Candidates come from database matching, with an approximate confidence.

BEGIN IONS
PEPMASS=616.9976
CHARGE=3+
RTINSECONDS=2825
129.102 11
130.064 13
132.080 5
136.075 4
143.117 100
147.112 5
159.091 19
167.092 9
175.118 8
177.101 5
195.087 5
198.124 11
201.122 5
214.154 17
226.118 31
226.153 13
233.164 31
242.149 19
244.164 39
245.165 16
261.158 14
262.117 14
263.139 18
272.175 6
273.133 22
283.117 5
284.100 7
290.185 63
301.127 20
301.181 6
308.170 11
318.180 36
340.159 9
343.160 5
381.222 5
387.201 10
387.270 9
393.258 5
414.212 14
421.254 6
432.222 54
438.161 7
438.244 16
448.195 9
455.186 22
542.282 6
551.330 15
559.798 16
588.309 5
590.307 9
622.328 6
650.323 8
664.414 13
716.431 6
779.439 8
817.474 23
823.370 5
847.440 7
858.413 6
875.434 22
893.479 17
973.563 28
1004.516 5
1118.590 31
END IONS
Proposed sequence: (cam)-LFNWIPQNDLLGHPK
Chance of being right: 0.70
Precursor neutral mass: 1847.971 Da
Peak labels:
147.11 → y1 +K
244.16 → y2 +P
381.22 → y3 +H
438.24 → y4 +G
551.33 → y5 +L
664.41 → y6 +L
779.44 → y7 +D
893.48 → y8 +N
1118.59 → y10 +PQ
559.80 → y10^2
318.18 → b2 +(cam)-LF
432.22 → b3 +N
129.10 → y1-H2O
226.15 → y2-H2O
1004.52 → y9-NH3
414.21 → b3-H2O
143.12 → a1
290.19 → a2
167.09 → int GH-CO
195.09 → int GH
198.12 → int PQ-CO
226.12 → int PQ
262.12 → int FN
273.13 → int NW-CO
301.13 → int NW
308.17 → int LGH
340.16 → int PQN
343.16 → int NDL
421.25 → int LLGH
448.20 → int FNW
455.19 → int PQND
159.09 → imm. W

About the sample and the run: Conditions of this sample: genotype: wild type. Digestion protease: trypsin. Fragmentation mode: HCD.